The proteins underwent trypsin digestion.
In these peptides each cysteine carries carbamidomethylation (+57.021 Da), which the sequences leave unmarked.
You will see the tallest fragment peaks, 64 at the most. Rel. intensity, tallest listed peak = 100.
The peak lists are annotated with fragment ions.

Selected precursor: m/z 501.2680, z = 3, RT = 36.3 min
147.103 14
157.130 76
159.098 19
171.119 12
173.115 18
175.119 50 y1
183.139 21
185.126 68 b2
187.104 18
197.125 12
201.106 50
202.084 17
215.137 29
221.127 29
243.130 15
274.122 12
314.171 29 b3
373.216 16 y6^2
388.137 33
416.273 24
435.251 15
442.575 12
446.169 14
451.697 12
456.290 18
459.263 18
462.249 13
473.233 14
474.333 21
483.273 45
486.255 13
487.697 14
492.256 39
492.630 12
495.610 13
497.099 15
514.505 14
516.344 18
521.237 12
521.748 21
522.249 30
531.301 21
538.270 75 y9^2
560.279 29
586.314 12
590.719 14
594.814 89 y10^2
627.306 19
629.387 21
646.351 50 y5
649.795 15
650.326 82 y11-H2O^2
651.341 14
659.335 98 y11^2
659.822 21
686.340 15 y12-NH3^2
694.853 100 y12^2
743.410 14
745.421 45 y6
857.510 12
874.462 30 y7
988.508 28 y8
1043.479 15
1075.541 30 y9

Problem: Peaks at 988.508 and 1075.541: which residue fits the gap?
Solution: The spacing comes out at 87.033. That corresponds to serine (S), residue mass 87.032.

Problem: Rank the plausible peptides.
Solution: IAELSNEVDDLKR
P(correct): 99%